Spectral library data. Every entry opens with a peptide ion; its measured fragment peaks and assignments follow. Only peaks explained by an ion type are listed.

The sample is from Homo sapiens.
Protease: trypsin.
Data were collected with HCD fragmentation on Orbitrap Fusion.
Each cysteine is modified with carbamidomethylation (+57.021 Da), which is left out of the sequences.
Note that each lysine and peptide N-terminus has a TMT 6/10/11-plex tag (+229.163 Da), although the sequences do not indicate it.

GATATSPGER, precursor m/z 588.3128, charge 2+
m/z 112.087 intensité 14 <imm. R-NH3>
m/z 155.081 intensité 14 <PG internal>
m/z 158.092 intensité 14 <y(1)-NH3>
m/z 175.119 intensité 100 <y(1)>
m/z 230.170 intensité 61 <cleaved tag>
m/z 242.113 intensité 4 <SPG internal>
m/z 259.197 intensité 7 <a(1)>
m/z 284.124 intensité 12 <PGE internal>
m/z 287.135 intensité 4 <y(2)-NH3>
m/z 287.191 intensité 18 <b(1)>
m/z 304.161 intensité 4 <y(2)>
m/z 330.234 intensité 14 <a(2)>
m/z 344.156 intensité 10 <y(3)-NH3>
m/z 358.228 intensité 15 <b(2)>
m/z 441.209 intensité 59 <y(4)-NH3>
m/z 458.235 intensité 21 <y(4)>
m/z 459.276 intensité 19 <b(3)>
m/z 502.318 intensité 8 <a(4)>
m/z 528.241 intensité 9 <y(5)-NH3>
m/z 530.313 intensité 26 <b(4)>
m/z 545.267 intensité 12 <y(5)>
m/z 579.307 intensité 14 <precursor-H2O^2+>
m/z 603.366 intensité 9 <a(5)>
m/z 613.351 intensité 8 <b(5)-H2O>
m/z 631.361 intensité 36 <b(5)>
m/z 646.315 intensité 6 <y(6)>
m/z 690.397 intensité 14 <a(6)>
m/z 700.382 intensité 15 <b(6)-H2O>
m/z 717.352 intensité 11 <y(7)>
m/z 718.392 intensité 37 <b(6)>
m/z 818.399 intensité 11 <y(8)>
m/z 872.467 intensité 10 <b(8)>
m/z 889.437 intensité 8 <y(9)>
m/z 973.514 intensité 9 <a(9)>
m/z 1001.515 intensité 9 <b(9)>
Conf.: secure, 99%

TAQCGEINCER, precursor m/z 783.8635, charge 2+
m/z 112.087 intensité 8 <imm. R-NH3>
m/z 133.043 intensité 8 <imm. C(cam)>
m/z 158.092 intensité 13 <y(1)-NH3>
m/z 175.119 intensité 70 <y(1)>
m/z 230.170 intensité 100 <cleaved tag>
m/z 275.081 intensité 9 <NC internal>
m/z 287.135 intensité 5 <y(2)-NH3>
m/z 290.081 intensité 7 <CE internal>
m/z 303.223 intensité 23 <a(1)>
m/z 304.162 intensité 7 <y(2)>
m/z 331.218 intensité 37 <b(1)>
m/z 347.103 intensité 7 <CGE internal>
m/z 374.261 intensité 11 <a(2)>
m/z 402.255 intensité 22 <b(2)>
m/z 447.165 intensité 10 <y(3)-NH3>
m/z 464.193 intensité 8 <y(3)>
m/z 502.318 intensité 10 <a(3)>
m/z 530.313 intensité 20 <b(3)>
m/z 561.209 intensité 12 <y(4)-NH3>
m/z 578.237 intensité 6 <y(4)>
m/z 662.349 intensité 9 <a(4)>
m/z 690.345 intensité 9 <b(4)>
m/z 691.319 intensité 18 <y(5)>
m/z 747.365 intensité 15 <b(5)>
m/z 774.862 intensité 5 <precursor-H2O^2+>
m/z 775.352 intensité 9 <precursor-NH3^2+>
m/z 848.412 intensité 13 <a(6)>
m/z 876.408 intensité 44 <b(6)>
m/z 877.377 intensité 10 <y(7)>
m/z 989.493 intensité 14 <b(7)>
m/z 1020.390 intensité 5 <y(8)-NH3>
m/z 1037.412 intensité 19 <y(8)>
m/z 1103.538 intensité 8 <b(8)>
m/z 1104.539 intensité 9 <b(8) M+1>
m/z 1148.448 intensité 7 <y(9)-NH3>
m/z 1165.471 intensité 10 <y(9)>
m/z 1236.507 intensité 27 <y(10)>
Conf.: secure, 99%

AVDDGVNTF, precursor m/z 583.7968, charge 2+
m/z 120.081 intensité 25 <imm. F>
m/z 166.086 intensité 18 <y(1)>
m/z 230.170 intensité 11 <cleaved tag>
m/z 267.133 intensité 8 <y(2)>
m/z 301.207 intensité 14 <b(1)>
m/z 363.167 intensité 9 <y(3)-H2O>
m/z 400.275 intensité 19 <b(2)>
m/z 515.302 intensité 26 <b(3)>
m/z 630.328 intensité 46 <b(4)>
m/z 687.350 intensité 100 <b(5)>
m/z 758.424 intensité 31 <a(6)>
m/z 786.418 intensité 18 <b(6)>
m/z 900.462 intensité 20 <b(7)>
Conf.: secure, 99%

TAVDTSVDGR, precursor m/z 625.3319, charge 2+
m/z 112.087 intensité 6 <imm. R-NH3>
m/z 158.092 intensité 14 <y(1)-NH3>
m/z 175.119 intensité 21 <y(1)>
m/z 189.087 intensité 4 <TS internal>
m/z 215.113 intensité 10 <y(2)-NH3>
m/z 230.170 intensité 54 <cleaved tag>
m/z 232.140 intensité 100 <y(2)>
m/z 303.222 intensité 8 <a(1)>
m/z 330.140 intensité 7 <y(3)-NH3>
m/z 331.217 intensité 13 <b(1)>
m/z 347.167 intensité 3 <y(3)>
m/z 374.259 intensité 4 <a(2)>
m/z 402.254 intensité 16 <b(2)>
m/z 473.327 intensité 5 <a(3)>
m/z 501.322 intensité 11 <b(3)>
m/z 533.266 intensité 4 <y(5)>
m/z 616.326 intensité 7 <precursor-H2O^2+>
m/z 616.349 intensité 23 <b(4)>
m/z 634.314 intensité 29 <y(6)>
m/z 699.385 intensité 3 <b(5)-H2O>
m/z 717.397 intensité 9 <b(5)>
m/z 749.341 intensité 7 <y(7)>
m/z 776.433 intensité 4 <a(6)>
m/z 786.417 intensité 7 <b(6)-H2O>
m/z 804.428 intensité 13 <b(6)>
m/z 848.408 intensité 4 <y(8)>
m/z 903.498 intensité 3 <b(7)>
m/z 919.445 intensité 10 <y(9)>
m/z 1018.523 intensité 13 <b(8)>
Conf.: secure, 99%

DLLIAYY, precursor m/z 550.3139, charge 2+
m/z 136.075 intensité 100 <imm. Y>
m/z 182.081 intensité 11 <y(1)>
m/z 230.170 intensité 12 <cleaved tag>
m/z 345.196 intensité 9 <b(1)>
m/z 430.287 intensité 8 <a(2)>
m/z 458.280 intensité 39 <b(2)>
m/z 543.370 intensité 5 <a(3)>
m/z 571.363 intensité 60 <b(3)>
m/z 656.453 intensité 9 <a(4)>
m/z 684.447 intensité 35 <b(4)>
m/z 755.483 intensité 11 <b(5)>
Conf.: secure, 99%

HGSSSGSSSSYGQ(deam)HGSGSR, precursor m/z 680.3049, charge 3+
m/z 110.071 intensité 85 <imm. H>
m/z 136.076 intensité 82 <imm. Y>
m/z 145.061 intensité 10 <GS internal>
m/z 175.119 intensité 18 <y(1)>
m/z 195.087 intensité 20 <HG internal>
m/z 230.170 intensité 43 <cleaved tag>
m/z 256.145 intensité 14 <b(3)^2+>
m/z 299.661 intensité 17 <b(4)^2+>
m/z 300.646 intensité 36 <y(6)^2+>
m/z 334.172 intensité 17 <b(5)-H2O^2+>
m/z 339.235 intensité 10 <a(1)>
m/z 362.682 intensité 17 <b(6)-H2O^2+>
m/z 367.228 intensité 24 <b(1)>
m/z 371.687 intensité 15 <b(6)^2+>
m/z 393.678 intensité 12 <y(8)^2+>
m/z 406.200 intensité 19 <b(7)-H2O^2+>
m/z 406.205 intensité 16 <y(4)>
m/z 415.203 intensité 22 <b(7)^2+>
m/z 424.250 intensité 13 <b(2)>
m/z 449.714 intensité 17 <b(8)-H2O^2+>
m/z 463.226 intensité 100 <y(5)>
m/z 475.208 intensité 13 <y(9)^2+>
m/z 493.231 intensité 11 <b(9)-H2O^2+>
m/z 511.282 intensité 25 <b(3)>
m/z 518.727 intensité 10 <y(10)^2+>
m/z 536.747 intensité 11 <b(10)-H2O^2+>
m/z 598.314 intensité 23 <b(4)>
m/z 600.284 intensité 49 <y(6)>
m/z 657.351 intensité 13 <a(5)>
m/z 685.345 intensité 14 <b(5)>
m/z 729.326 intensité 17 <y(7)>
m/z 742.368 intensité 30 <b(6)>
m/z 786.346 intensité 59 <y(8)>
m/z 801.408 intensité 11 <a(7)>
m/z 811.392 intensité 8 <b(7)-H2O>
m/z 829.402 intensité 15 <b(7)>
m/z 898.423 intensité 9 <b(8)-H2O>
m/z 949.411 intensité 29 <y(9)>
m/z 1036.443 intensité 24 <y(10)>
m/z 1062.501 intensité 14 <a(10)>
m/z 1072.486 intensité 17 <b(10)-H2O>
m/z 1090.500 intensité 11 <b(10)>
m/z 1091.501 intensité 11 <b(10) M+1>
m/z 1123.475 intensité 18 <y(11)>
m/z 1210.510 intensité 13 <y(12)>
m/z 1354.565 intensité 8 <y(14)>
m/z 1439.632 intensité 9 <b(13)>
Conf.: secure, 99%